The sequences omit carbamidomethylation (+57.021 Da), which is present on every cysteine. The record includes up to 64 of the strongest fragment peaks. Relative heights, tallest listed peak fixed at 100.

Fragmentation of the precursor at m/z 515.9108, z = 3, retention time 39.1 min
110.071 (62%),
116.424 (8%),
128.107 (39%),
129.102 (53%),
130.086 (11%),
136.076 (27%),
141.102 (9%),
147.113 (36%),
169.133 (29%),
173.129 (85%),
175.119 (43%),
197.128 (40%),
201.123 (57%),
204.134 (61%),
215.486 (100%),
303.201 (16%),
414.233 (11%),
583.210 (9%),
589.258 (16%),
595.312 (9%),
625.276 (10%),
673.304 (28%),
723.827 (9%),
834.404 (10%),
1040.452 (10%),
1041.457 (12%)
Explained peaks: {"110.071": "Imm-H", "129.102": "y1-H2O", "130.086": "y1-NH3", "136.076": "Imm-Y", "147.113": "y1", "173.129": "a2", "201.123": "b2", "204.134": "y2", "303.201": "y3", "414.233": "y4-H2O", "589.258": "y10++", "595.312": "y5", "673.304": "y12++", "723.827": "y13++", "1040.452": "y9", "1041.457": "y9 iso1"}
Plausible peptides:
  VTPAHDTNDYEVGK (confidence 0.99)
Modifications: none | Precursor error: -0.1 ppm | Cleavages seen: 8 of 13 | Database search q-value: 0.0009 | Precursor neutral mass: 1544.711 Da | Residues whose order the peaks leave open: P3-A4, D6-D9, Y10-E11

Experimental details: Sample conditions: organism: microbial mat metagenome (Epsilon- and Gammaproteobacteria); material: filamentous microbial biofilm; setting: shallow-water marine gas vent, about 3 m depth; extract: total protein, Laemmli buffer and urea, in-gel trypsin digest; method: label-free nanoLC-MS/MS, C18, Q Exactive HF, data-dependent acquisition. Protein digestion was performed with trypsin.